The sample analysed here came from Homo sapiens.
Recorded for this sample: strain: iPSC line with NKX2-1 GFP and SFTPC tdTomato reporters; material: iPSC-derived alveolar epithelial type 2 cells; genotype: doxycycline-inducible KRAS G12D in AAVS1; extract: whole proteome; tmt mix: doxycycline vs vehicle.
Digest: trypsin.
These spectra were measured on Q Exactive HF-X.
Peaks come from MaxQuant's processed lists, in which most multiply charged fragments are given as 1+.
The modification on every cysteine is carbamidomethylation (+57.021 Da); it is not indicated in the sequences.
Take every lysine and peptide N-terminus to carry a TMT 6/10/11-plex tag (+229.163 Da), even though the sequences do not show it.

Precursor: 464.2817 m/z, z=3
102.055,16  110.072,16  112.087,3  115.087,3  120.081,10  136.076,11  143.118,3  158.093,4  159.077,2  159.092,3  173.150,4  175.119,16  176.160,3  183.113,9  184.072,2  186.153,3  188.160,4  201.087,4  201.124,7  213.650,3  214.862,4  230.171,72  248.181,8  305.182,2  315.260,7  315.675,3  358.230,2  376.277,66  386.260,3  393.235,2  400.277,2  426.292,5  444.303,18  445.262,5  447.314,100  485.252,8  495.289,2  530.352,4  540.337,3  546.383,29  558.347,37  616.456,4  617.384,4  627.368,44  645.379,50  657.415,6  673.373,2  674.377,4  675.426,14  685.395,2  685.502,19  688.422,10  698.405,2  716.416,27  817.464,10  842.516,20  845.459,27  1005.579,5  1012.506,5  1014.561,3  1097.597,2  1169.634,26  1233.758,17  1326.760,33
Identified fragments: 376.28 = y1 +K | 447.31 = y2 +A | 546.38 = y3 +V | 675.43 = y4 +E | 444.30 = b2 +LT | 558.35 = b3 +N | 645.38 = b4 +S | 716.42 = b5 +A | 845.46 = b6 +E | 657.42 = y4-18 | 426.29 = b2-18 | 540.34 = b3-18 | 627.37 = b4-18 | 698.41 = b5-18 | 315.26 = a1 | 530.35 = a3 | 617.38 = a4 | 688.42 = a5 | 817.46 = a6 | 159.08 = int(SA) | 201.09 = int(AE) | 102.06 = E immonium | 230.17 = tag ion
Plausible peptides:
1) LTNSAEVAK | confident, 99%
Modifications: only the fixed ones; Chemical formula: C55[13C]8H109N13[15N]2O19; Share of listed intensity explained: 66%; Protein match: Heat shock 70 kDa protein 14 (HSPA14, Q0VDF9); Protein positions: 261-269; Organism: Homo sapiens; Precursor neutral mass: 1389.823 Da; Stretches of unproven order: L1-T2